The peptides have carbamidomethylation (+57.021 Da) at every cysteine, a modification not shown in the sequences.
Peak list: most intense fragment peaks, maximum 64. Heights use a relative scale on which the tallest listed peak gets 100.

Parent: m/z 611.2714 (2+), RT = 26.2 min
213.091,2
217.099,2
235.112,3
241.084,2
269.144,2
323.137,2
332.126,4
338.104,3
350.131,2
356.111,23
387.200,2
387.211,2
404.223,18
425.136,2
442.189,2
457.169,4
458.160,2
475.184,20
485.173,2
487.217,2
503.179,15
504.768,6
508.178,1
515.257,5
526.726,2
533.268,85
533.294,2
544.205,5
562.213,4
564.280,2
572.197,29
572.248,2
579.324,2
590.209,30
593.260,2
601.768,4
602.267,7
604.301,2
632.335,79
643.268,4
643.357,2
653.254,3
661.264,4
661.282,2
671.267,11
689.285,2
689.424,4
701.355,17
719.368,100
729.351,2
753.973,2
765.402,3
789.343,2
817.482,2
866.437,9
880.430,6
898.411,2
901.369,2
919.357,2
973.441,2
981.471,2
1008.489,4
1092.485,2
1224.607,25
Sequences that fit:
1. (pyro)-QEDFSVETQR: confident
Modifications: cyclisation to pyroglutamate on the N-terminus; Elemental formula: C51H76N14O21; Error: -2.2 ppm; Matched intensity: 80%; Bond coverage: 7 of 9; Measured neutral mass: 1220.528 Da
Assignments: y3 at 404.223, y4 at 533.268, y5 at 632.335, y6 at 719.368, y7 at 866.437, y8 at 981.471, b2 at 241.084, b3 at 356.111, b4 at 503.179, b5 at 590.209, b6 at 689.285, b8 at 919.357, y3-NH3 at 387.200, y4-H2O at 515.257, y6-H2O at 701.355, y9-H2O at 1092.485, b3-H2O at 338.104, b4-H2O at 485.173, b5-H2O at 572.197, b6-H2O at 671.267, b8-H2O at 901.369, a2 at 213.091, a4 at 475.184, a5 at 562.213, a6 at 661.282, precursor-H2O²⁺ at 602.267

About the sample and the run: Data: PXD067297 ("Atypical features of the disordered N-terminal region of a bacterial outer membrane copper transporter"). The origin of the sample is Caulobacter vibrioides NA1000. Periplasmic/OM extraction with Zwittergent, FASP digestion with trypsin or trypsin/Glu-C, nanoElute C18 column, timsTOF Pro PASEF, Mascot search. Sample details: strain: NA1000; medium: PYE. enzyme=trypsin. The measurements were made on timsTOF Pro.